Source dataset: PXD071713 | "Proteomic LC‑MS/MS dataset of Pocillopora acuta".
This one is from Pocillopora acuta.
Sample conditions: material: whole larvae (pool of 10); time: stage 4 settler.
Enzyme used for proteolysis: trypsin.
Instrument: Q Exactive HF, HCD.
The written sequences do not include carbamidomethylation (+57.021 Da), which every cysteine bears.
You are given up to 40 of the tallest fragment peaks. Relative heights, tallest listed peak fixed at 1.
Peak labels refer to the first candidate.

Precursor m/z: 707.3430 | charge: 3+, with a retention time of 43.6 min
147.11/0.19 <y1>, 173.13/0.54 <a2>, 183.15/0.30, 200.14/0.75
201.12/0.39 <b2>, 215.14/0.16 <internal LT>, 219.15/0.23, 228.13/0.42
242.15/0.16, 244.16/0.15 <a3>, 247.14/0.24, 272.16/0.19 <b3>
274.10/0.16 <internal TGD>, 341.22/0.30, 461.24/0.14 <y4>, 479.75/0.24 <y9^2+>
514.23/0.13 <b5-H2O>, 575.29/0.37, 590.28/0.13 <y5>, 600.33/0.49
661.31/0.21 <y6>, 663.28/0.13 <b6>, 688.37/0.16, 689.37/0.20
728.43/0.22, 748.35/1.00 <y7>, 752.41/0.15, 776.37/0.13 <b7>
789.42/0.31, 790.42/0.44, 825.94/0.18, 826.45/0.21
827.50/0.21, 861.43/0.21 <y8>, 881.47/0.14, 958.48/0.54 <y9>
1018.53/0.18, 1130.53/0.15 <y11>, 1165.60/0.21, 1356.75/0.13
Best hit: SLAMEMILTGDPISAEDAQK (99%)
Modifications: none; Chemical formula: C89H150N22O33S2; Calculated monoisotopic mass: 2119.0177 Da; Precursor neutral mass: 2119.007 Da